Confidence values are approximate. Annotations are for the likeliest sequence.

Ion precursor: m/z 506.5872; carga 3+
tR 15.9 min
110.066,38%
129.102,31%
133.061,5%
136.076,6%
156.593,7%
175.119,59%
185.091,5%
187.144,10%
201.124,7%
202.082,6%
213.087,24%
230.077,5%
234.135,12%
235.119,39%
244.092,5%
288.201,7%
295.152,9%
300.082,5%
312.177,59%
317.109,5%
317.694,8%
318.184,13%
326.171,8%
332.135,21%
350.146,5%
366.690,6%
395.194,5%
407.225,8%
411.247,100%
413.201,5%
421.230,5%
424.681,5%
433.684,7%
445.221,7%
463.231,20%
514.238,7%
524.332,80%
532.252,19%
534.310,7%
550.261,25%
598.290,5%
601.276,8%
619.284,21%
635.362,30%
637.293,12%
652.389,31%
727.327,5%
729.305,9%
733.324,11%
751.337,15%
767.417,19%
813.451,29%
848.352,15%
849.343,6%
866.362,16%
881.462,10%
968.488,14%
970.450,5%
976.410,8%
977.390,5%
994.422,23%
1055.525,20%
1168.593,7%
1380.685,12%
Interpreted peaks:
y1+: 175.119
y2+: 312.177
y2++: 156.593
y3+: 411.247
y4+: 524.332
y5+: 652.389
y6+: 767.417
y7+: 881.462
y8+: 968.488
y9+: 1055.525
y12+: 1380.685
b2+: 235.119
b3+: 350.146
b4+: 463.231
b5+: 550.261
b6+: 637.293
b7+: 751.337
b8+: 866.362
b8++: 433.684
b9+: 994.422
y2-NH3+: 295.152
y5-NH3+: 635.362
y5-NH3++: 318.184
b3-H2O+: 332.135
b4-H2O+: 445.221
b5-H2O+: 532.252
b6-H2O+: 619.284
b7-H2O+: 733.324
b8-H2O+: 848.352
b8-NH3+: 849.343
b8-H2O++: 424.681
b9-H2O+: 976.410
b9-NH3+: 977.390
int(PD-CO): 185.091
int(LS): 201.124
int(SN): 202.082
int(PD): 213.087
int(ND): 230.077
int(DQ): 244.092
int(SND): 317.109
int(PDL): 326.171
int(PDLS): 413.201
Shortlist:
* HPDLSSNDQLVHR 0.99
Modified residues: none
Elemental formula: C63H100N22O22
Mass error: +1.0 ppm
Intensity explained: 78%
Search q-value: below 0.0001
Organism: Sordaria macrospora
Measured neutral mass: 1516.740 Da
Residues whose order the peaks leave open: none

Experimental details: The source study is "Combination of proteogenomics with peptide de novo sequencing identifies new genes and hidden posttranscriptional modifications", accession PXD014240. The origin of the sample is Sordaria macrospora. The sample: strain: R19027 (wild type); genotype: wild type; genome: PRJNA391581; material: mycelium; time: 7 days; medium: BMM liquid medium; method: trypsin digestion, pH 8. The proteins were cleaved with trypsin.